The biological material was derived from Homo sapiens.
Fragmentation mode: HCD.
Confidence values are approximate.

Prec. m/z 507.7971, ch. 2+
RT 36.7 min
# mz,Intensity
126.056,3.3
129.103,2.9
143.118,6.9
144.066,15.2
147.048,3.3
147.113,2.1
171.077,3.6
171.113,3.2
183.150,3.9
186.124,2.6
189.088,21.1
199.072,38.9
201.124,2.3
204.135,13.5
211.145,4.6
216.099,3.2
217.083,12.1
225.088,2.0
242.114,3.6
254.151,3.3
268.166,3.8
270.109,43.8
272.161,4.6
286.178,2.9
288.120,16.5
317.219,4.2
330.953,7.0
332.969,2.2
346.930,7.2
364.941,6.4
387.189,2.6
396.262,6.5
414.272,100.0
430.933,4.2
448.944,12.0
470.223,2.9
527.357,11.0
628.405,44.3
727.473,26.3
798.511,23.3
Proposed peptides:
1. N[Deamidated]TAVTIPLGK: 99%
Calculated mass: 1013.5757 Da
Precursor mass error: +3.9 ppm
Backbone bonds with an ion: 8 of 9
Source protein: Protein AKNAD1 (AKNAD1, Q5T1N1)
Protein's organism: Homo sapiens
Neutral mass: 1013.580 Da
Order taken from the database: N1-T2
Assigned peaks: 147.113 = y1 | 204.135 = y2 | 317.219 = y3 | 414.272 = y4 | 527.357 = y5 | 628.405 = y6 | 727.473 = y7 | 798.511 = y8 | 217.083 = b2 | 288.120 = b3 | 387.189 = b4 | 129.103 = y1-H2O | 186.124 = y2-H2O | 396.262 = y4-H2O | 199.072 = b2-H2O | 270.109 = b3-H2O | 470.223 = b5-H2O | 189.088 = a2 | 143.118 = internal AV-CO | 171.113 = internal AV | 183.150 = internal IP-CO | 201.124 = internal VT | 211.145 = internal IP | 254.151 = internal TAV-H2O | 268.166 = internal PLG | 272.161 = internal TAV